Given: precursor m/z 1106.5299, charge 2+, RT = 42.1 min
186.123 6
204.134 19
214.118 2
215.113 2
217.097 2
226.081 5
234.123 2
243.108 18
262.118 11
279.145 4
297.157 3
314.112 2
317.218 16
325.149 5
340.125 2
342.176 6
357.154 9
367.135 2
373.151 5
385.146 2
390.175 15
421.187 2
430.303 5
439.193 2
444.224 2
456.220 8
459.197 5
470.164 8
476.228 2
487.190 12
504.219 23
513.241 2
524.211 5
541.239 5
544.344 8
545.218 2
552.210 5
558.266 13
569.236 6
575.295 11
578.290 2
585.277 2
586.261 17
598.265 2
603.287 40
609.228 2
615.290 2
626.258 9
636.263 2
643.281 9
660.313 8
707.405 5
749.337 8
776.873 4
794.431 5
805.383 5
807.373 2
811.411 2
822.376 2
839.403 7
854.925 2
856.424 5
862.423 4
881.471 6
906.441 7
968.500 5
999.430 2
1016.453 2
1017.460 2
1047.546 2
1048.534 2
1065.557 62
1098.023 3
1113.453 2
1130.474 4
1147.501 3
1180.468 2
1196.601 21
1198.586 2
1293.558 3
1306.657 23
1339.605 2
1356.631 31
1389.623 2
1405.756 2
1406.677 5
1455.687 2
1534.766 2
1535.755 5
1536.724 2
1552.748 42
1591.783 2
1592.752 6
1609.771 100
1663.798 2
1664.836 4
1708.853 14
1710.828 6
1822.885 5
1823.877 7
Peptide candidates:
1. FNQNVGPVC(+57.02)MPSSSYNLLGK | confident
Monoisotopic mass: 2211.0453 Da
Mass error: -0.0 ppm
Explained intensity: 76%
Cleavages seen: 17 of 19
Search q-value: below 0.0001
From protein: Peptidase S1 domain-containing protein (NEZAVI_LOCUS10082, A0A9P0HFB8)
Species: Nezara viridula
Residues the ladder does not order: F1-N2, G19-K20
Fragment matches:
| m/z | ion |
|---|---|
| 186.123 | y2-H2O |
| 204.134 | y2 |
| 214.118 | int NV |
| 215.113 | int NQ-CO |
| 234.123 | a2 |
| 243.108 | int NQ |
| 262.118 | b2 |
| 317.218 | y3 |
| 342.176 | int QNV |
| 373.151 | b3-NH3 |
| 390.175 | b3 |
| 430.303 | y4 |
| 456.220 | int NQNV |
| 476.228 | a4 |
| 487.190 | b4-NH3 |
| 504.219 | b4 |
| 544.344 | y5 |
| 575.295 | a5 |
| 585.277 | b5-H2O |
| 586.261 | b5-NH3 |
| 603.287 | b5 |
| 636.263 | int PSSSYN |
| 643.281 | b6-NH3 |
| 660.313 | b6 |
| 707.405 | y6 |
| 776.873 | y14^2+ |
| 794.431 | y7 |
| 805.383 | y15^2+ |
| 839.403 | b8-NH3 |
| 854.925 | y16^2+ |
| 856.424 | b8 |
| 881.471 | y8 |
| 968.500 | y9 |
| 999.430 | b9-NH3 |
| 1016.453 | b9 |
| 1017.460 | b9 M+1 |
| 1047.546 | y10-H2O |
| 1048.534 | y10-NH3 |
| 1065.557 | y10 |
| 1098.023 | precursor-NH3^2+ |
| 1130.474 | b10-NH3 |
| 1147.501 | b10 |
| 1196.601 | y11 |
| 1339.605 | y12-NH3 |
| 1356.631 | y12 |
| 1455.687 | y13 |
| 1534.766 | y14-H2O |
| 1552.748 | y14 |
| 1591.783 | y15-H2O |
| 1592.752 | y15-NH3 |
| 1609.771 | y15 |
| 1708.853 | y16 |
| 1822.885 | y17 |
| 1823.877 | y17 M+1 |

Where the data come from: Sample: Nezara viridula. Recorded for this sample: material: salivary glands; sex and stage: mature female; extract: soluble protein extract, trypsin digest. The peptides result from digestion with trypsin. MS/MS acquired on Q Exactive Plus.